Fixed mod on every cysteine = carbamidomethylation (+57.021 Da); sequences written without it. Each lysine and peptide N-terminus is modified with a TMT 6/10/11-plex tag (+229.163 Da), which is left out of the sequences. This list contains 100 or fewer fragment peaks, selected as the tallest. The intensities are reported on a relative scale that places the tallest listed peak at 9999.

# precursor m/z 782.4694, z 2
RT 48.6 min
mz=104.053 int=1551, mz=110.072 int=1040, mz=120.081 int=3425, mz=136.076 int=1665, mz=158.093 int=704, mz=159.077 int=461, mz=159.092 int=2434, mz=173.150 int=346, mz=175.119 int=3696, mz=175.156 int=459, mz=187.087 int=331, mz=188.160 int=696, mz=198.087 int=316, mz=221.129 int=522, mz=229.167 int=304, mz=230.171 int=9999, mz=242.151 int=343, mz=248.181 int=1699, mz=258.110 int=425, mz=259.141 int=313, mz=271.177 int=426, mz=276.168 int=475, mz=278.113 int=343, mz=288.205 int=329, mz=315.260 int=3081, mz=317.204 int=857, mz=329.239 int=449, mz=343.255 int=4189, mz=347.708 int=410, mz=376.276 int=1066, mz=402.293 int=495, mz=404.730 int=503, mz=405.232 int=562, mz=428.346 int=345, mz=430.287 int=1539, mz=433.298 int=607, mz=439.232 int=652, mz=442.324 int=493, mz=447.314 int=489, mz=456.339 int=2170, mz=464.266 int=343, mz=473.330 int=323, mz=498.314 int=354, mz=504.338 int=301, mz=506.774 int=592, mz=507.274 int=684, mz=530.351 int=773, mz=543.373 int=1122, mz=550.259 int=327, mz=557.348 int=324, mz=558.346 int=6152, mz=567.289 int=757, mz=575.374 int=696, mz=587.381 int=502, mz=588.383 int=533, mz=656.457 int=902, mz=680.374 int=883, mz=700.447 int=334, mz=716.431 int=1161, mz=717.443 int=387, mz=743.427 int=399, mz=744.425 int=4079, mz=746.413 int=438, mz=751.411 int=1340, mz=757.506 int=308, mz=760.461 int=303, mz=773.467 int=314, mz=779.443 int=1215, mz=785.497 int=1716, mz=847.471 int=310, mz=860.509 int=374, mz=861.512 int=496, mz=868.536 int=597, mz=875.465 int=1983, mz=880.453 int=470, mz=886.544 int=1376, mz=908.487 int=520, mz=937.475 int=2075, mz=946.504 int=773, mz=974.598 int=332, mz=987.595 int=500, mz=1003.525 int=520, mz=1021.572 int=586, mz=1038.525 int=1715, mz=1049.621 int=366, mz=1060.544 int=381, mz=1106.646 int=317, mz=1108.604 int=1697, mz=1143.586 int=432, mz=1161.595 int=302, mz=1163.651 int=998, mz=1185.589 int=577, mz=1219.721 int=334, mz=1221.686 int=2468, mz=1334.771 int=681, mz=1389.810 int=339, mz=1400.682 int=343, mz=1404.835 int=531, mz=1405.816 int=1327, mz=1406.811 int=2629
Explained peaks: 175.119 = y1+ +R, 288.205 = y2+ +L, 779.443 = y6+, 908.487 = y7+ +E, 1021.572 = y8+ +L, 1108.604 = y9+ +S, 1221.686 = y10+ +I, 343.255 = b1+ +I, 456.339 = b2+ +I, 543.373 = b3+ +S, 656.457 = b4+ +L, 785.497 = b5+ +E, 886.544 = b6+ +T, 1049.621 = b7+ +Y, 1163.651 = b8+ +N, 1389.810 = b10+ +LL, 158.093 = y1-NH3+, 271.177 = y2-NH3+, 868.536 = b6-H2O+, 315.260 = a1+, 428.346 = a2+, 757.506 = a5+, 773.467 = p-H2O++, 136.076 = Y immonium, 230.171 = cleaved tag
Peptide: IISLETYNLLR 99%
Chemical formula: C69[13C]4H123N16[15N]O20; Monoisotopic mass: 1562.9235 Da; Precursor mass error: +0.5 ppm; Matched intensity: 40%; Backbone bonds with an ion: 10 of 10; Protein match: Plectin (PLEC, Q15149)

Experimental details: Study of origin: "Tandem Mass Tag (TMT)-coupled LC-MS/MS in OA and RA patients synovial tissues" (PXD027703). This sample is of Homo sapiens origin. The sample: run type: fraction series; material: synovial tissue; mixed groups: rheumatoid arthritis pools and osteoarthritis pools; extract: high pH reversed-phase peptide fraction. The proteins underwent trypsin digestion. The spectra come from Q Exactive, and fragmentation was by HCD.